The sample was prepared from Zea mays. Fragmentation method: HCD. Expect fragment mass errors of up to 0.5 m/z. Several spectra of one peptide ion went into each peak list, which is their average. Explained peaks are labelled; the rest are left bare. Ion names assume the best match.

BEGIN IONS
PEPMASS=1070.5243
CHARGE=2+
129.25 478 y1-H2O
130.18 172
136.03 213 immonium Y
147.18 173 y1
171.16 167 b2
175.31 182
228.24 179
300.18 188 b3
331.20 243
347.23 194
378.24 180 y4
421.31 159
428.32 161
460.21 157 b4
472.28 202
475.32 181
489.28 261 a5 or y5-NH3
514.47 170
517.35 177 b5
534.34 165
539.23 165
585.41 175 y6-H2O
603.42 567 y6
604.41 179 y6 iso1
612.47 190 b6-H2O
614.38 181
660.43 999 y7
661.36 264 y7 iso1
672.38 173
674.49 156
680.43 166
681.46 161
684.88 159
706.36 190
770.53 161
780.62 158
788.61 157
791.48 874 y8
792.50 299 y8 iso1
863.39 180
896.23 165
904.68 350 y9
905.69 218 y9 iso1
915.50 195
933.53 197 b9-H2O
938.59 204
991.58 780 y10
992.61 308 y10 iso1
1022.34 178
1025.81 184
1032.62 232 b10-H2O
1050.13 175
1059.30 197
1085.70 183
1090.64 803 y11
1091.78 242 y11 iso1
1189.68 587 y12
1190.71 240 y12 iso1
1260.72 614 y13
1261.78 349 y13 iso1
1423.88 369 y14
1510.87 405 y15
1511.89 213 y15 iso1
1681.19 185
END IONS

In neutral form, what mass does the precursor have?
2139.034 Da, where the mass equals 2 times (m/z − 1.00728).

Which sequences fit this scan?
{"LGEC(cam)GLSYAVVSIMGPQSSGK": "99%"}

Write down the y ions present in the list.
y1, y4, y6, y7, y8, y9, y10, y11, y12, y13, y14 and y15.

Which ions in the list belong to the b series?
b2, b3, b4 and b5.